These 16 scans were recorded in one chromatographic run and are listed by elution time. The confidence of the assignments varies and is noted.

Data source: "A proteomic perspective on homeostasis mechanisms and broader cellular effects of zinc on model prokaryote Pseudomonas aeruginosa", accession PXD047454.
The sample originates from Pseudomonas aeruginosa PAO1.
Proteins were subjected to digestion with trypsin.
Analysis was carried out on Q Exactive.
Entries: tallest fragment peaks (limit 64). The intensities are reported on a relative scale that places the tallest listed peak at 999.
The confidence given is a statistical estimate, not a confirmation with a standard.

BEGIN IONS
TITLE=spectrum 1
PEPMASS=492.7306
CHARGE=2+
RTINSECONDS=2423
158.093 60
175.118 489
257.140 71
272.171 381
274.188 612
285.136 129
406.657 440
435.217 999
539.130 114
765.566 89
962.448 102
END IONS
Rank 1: HFPDTDPR
Confidence: 65%
Assignments:
mz,ion
158.093,y1-NH3
175.118,y1
257.140,a2
272.171,y2
285.136,b2

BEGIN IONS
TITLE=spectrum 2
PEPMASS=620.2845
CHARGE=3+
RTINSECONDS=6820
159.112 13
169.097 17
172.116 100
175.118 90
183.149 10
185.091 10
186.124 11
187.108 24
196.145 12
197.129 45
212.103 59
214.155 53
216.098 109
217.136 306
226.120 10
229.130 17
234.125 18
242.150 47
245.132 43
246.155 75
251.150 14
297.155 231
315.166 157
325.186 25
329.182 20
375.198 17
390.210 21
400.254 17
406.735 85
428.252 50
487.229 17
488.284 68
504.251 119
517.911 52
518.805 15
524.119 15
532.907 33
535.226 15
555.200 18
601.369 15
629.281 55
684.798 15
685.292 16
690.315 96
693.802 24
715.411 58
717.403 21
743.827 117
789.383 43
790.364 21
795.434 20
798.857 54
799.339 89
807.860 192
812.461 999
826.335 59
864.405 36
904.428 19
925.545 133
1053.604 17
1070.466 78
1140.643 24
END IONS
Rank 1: no peptide assigned
Some peaks fit a peptide that may have been co-isolated: VSQLPNIIEAR (2+, m/z 620.36): y1 175.118, b2 187.108, y2 246.155, b3 315.166, y3 375.198, b4 428.252, y4 488.284, y5 601.369, y6 715.411, y7 812.461, y8 925.545, y9 1053.604, y10 1140.643

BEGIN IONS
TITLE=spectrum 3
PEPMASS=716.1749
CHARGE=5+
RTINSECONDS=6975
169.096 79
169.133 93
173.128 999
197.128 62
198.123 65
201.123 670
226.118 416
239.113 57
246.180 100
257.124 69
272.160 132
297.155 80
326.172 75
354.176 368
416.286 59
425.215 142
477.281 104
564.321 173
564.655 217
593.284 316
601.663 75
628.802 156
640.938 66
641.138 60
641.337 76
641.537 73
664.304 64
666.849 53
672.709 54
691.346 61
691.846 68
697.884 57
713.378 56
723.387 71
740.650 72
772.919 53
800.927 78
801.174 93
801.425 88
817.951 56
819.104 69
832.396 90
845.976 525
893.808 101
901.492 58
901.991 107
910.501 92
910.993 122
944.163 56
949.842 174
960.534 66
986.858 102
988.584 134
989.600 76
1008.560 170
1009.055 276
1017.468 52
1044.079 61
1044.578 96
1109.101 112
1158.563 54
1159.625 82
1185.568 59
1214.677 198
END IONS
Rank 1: no confident match

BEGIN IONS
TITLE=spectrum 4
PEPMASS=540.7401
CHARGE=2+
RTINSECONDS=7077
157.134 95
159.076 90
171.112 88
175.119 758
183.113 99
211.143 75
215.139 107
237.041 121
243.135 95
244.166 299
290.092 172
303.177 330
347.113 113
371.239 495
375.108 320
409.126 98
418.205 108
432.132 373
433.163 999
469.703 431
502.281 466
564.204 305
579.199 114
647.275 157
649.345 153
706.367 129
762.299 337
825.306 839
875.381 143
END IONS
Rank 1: not identified

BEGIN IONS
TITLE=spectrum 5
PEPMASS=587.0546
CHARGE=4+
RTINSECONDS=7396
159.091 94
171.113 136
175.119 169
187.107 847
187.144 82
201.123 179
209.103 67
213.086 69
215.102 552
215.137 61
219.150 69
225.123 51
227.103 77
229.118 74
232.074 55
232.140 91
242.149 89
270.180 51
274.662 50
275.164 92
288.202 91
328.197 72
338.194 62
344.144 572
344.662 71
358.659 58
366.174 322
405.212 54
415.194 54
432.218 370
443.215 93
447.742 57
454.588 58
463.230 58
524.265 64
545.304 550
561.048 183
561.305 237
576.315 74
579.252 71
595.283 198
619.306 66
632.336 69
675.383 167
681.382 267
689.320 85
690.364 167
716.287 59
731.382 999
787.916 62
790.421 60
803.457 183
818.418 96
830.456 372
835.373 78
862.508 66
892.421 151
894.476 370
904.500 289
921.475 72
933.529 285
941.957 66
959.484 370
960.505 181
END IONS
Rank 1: unidentified
Some peaks fit a peptide that may have been co-isolated: DVEVWIAEGR (2+, m/z 587.30): y1 175.119, b2 215.102, y2 232.140, b3 344.144, y4 432.218, b4 443.215, y5 545.304, y6 731.382, y7 830.456

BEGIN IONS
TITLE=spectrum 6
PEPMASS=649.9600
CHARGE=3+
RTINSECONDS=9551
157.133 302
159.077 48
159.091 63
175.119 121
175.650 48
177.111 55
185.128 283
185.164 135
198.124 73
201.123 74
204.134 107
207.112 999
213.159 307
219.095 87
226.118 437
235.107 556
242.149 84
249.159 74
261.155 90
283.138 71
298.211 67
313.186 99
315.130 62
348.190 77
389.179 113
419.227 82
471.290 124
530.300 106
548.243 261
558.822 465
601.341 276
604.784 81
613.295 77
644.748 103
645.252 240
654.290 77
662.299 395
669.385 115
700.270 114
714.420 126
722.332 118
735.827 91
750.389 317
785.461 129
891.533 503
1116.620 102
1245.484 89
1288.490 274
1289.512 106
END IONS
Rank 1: unassigned

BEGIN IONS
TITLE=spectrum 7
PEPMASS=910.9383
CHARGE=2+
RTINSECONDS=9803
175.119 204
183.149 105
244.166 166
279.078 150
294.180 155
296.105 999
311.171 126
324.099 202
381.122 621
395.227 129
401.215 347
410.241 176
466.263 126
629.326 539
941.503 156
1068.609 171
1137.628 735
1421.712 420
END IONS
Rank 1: unknown
Some peaks fit a peptide that may have been co-isolated: C[Carbamidomethyl]YGSTNPVNVVYATFK (2+, m/z 910.44): y2 294.180, b2 324.099, b3 381.122, y3 395.227, y4 466.263, y5 629.326, y8 941.503, y10 1137.628

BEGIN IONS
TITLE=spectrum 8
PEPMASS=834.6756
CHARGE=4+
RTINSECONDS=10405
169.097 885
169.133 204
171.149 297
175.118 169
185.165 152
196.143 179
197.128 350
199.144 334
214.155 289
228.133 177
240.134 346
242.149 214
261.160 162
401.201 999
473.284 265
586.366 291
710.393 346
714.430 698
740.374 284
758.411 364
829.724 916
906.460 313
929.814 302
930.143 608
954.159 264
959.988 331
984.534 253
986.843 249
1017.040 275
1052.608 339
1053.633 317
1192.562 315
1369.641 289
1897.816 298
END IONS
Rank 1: unidentified

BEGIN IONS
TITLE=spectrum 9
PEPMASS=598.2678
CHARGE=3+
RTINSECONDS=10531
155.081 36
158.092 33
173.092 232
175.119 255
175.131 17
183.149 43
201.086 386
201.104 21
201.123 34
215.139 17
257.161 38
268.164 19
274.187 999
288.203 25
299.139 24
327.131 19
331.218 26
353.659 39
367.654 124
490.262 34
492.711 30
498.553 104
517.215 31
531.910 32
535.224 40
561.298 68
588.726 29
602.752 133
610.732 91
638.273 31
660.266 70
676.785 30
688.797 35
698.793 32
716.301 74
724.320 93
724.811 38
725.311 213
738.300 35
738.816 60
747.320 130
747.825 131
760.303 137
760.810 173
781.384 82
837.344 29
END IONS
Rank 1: no peptide assigned

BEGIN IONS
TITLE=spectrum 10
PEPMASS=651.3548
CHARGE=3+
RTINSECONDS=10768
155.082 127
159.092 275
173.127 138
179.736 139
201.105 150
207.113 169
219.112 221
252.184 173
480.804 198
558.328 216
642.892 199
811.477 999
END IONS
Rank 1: AQAPFAGQWALPGVLVNGR
Confidence: 60%
Assignments:
mz,ion
155.082,int. PG
159.092,imm. W
219.112,int. FA
558.328,y5
811.477,y8

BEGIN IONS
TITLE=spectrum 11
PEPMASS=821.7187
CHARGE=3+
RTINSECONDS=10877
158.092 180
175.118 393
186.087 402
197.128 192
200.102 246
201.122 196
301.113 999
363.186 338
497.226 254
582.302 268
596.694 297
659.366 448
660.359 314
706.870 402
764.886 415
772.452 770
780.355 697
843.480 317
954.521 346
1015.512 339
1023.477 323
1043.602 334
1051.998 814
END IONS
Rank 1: unassigned

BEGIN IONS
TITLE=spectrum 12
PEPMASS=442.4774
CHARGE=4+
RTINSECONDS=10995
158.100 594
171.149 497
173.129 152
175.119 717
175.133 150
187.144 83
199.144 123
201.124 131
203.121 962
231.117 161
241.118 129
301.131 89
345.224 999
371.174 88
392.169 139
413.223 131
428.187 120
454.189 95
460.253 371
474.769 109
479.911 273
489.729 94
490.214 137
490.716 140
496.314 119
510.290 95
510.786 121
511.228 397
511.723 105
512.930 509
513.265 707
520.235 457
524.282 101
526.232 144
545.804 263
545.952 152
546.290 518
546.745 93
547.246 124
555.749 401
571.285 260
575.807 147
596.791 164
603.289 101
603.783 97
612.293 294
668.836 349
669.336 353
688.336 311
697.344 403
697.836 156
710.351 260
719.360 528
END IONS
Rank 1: unassigned

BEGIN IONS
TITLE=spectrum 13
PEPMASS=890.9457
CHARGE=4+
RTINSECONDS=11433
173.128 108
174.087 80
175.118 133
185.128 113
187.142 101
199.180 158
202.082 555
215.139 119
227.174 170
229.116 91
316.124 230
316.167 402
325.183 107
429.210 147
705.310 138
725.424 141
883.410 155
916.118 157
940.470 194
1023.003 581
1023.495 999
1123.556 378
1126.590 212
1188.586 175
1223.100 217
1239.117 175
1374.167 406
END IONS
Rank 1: no confident match

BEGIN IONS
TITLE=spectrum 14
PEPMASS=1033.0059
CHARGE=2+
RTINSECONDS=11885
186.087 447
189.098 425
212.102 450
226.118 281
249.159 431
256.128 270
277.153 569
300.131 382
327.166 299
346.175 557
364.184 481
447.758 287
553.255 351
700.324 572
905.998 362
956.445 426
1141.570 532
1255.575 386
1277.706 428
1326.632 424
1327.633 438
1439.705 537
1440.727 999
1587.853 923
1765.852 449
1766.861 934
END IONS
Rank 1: none found

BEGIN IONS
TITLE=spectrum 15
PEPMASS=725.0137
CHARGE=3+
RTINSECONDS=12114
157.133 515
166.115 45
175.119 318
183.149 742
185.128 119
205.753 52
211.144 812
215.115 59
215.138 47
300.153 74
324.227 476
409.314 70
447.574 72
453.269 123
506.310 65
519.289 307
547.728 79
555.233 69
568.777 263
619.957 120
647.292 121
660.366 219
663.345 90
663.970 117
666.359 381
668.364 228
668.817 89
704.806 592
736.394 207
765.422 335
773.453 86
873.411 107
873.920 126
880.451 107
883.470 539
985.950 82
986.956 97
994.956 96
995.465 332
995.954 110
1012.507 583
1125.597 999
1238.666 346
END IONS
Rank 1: unidentified
Some peaks fit a peptide that may have been co-isolated: LPILEFTELFAR (2+, m/z 724.91): y1 175.119, b2 211.144, b3 324.227, y4 506.310, y6 736.394, y7 883.470, y8 1012.507, y9 1125.597

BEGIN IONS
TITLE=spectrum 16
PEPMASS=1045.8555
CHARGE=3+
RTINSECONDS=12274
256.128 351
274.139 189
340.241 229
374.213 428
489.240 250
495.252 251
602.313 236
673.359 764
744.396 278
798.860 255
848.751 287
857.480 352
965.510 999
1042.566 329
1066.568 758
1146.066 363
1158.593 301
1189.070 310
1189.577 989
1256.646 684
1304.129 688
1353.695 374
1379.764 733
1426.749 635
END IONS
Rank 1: none found